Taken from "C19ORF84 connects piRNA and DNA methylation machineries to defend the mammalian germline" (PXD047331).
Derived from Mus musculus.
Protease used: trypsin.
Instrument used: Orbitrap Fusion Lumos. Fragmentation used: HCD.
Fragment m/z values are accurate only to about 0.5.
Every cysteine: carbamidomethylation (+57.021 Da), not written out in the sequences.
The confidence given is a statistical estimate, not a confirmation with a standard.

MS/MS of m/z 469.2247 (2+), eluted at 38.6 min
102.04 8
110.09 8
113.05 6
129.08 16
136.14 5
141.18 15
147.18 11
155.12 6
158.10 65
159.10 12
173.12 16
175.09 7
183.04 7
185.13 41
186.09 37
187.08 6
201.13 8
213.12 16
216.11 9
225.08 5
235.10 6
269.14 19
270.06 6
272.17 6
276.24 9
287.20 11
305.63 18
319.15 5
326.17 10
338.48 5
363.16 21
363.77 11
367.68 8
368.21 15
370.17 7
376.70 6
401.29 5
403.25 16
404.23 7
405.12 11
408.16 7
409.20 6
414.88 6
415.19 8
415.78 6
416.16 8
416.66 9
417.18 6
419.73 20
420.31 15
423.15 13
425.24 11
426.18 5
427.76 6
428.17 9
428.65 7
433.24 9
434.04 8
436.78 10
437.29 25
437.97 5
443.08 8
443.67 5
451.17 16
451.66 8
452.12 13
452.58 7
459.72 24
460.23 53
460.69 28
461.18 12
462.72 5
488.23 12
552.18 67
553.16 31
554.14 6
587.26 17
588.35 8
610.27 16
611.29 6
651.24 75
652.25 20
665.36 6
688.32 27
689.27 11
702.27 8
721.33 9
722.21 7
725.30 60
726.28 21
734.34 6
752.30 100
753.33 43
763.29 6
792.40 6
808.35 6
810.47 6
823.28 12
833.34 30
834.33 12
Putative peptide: NATVEM[Oxidation]TR (confident, 99%)
PTMs: oxidation on M6
Formula: C36H64N12O15S
Explained intensity: 37%
Backbone bonds with an ion: 7 of 7
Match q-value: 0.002
Protein match: Mothers against decapentaplegic homolog 2 (Smad2, Q62432)
Species: Mus musculus
Order not fixed by the main ion series: none
Peak identities: 158.10 (a2) | 175.09 (y1) | 269.14 (b3-H2O) | 276.24 (y2) | 287.20 (b3) | 326.17 (y5^2) | 405.12 (y3-H2O) | 423.15 (y3) | 460.23 (prec-H2O^2) | 552.18 (y4) | 553.16 (y4 isotope) | 651.24 (y5) | 652.25 (y5 isotope) | 734.34 (y6-H2O) | 752.30 (y6) | 753.33 (y6 isotope) | 763.29 (b7) | 823.28 (y7)